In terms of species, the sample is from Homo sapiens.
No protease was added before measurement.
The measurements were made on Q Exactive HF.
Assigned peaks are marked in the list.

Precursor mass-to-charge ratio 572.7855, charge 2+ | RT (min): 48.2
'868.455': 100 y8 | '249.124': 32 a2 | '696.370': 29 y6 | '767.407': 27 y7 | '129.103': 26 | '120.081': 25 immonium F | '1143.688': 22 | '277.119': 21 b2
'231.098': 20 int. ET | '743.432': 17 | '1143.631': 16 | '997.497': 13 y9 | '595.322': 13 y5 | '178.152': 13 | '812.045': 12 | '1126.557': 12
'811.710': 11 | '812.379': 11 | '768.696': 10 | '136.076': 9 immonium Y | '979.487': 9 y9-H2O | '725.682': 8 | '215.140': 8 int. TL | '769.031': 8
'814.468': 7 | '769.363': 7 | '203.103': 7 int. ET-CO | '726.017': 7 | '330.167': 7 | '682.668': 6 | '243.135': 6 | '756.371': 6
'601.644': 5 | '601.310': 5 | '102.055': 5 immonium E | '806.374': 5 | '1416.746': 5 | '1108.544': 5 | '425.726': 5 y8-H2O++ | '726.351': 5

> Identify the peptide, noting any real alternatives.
{"FETATLRSGY": "99%"}

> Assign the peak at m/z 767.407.
m/z: 767.407 | Ion: y7 | Description: the last 7 residues (ATLRSGY), charge 1+

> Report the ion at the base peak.
Peak m/z 868.455 -> y8: the last 8 residues (TATLRSGY), charge 1+.

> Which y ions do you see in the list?
y5, y6, y7, y8 and y9.

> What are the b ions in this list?
b2.